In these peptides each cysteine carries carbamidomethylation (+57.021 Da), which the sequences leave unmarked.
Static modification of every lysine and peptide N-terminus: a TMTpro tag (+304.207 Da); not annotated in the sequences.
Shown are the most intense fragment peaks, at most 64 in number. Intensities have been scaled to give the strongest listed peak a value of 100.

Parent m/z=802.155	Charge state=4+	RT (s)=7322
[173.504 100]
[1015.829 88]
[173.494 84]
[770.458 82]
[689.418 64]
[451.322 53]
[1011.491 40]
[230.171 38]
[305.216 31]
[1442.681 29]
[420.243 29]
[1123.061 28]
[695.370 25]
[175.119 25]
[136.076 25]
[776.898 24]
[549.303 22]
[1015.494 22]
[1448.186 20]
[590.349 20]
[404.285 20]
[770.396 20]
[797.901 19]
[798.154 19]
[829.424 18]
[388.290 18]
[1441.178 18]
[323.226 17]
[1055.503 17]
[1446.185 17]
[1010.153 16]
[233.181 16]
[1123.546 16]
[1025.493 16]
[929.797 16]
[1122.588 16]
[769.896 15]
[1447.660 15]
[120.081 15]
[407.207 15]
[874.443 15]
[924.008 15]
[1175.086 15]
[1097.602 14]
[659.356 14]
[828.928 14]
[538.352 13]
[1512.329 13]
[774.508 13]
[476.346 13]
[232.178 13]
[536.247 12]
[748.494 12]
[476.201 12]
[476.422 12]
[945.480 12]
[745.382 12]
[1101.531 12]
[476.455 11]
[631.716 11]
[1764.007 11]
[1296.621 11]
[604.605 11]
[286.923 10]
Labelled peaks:
y1 +R	175.12
y3 +MT	407.21
y4 +E	536.25
y6 +KE	1097.60
y6^2	549.30
y10^2	924.01
y11^3 +E	659.36
y13^3 +EE	745.38
b1 +D	420.24
b3 +FQ	695.37
b6 +YNE	1101.53
prec-17^4	797.90
imm F	120.08
imm Y	136.08
cleaved tag	305.22
prec-17^4 13C	798.15
Top hit: DFQYNEEEMKADKEEMTR
Estimated probability: 99%
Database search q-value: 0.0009 | From protein: V-type proton ATPase subunit C 1 (Atp6v1c1, Q9Z1G3) | Order taken from the database: F2-Q3, Y4-N5, M9-D12, K13-E14, M16-T17

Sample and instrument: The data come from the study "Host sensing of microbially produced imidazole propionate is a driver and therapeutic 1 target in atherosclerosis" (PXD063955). The sample under study is from Mus musculus. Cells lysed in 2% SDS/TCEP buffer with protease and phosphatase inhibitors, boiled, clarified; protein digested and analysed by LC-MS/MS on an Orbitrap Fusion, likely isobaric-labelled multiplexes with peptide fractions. Digestion protease: trypsin. How were the spectra acquired? On Orbitrap Fusion, using HCD.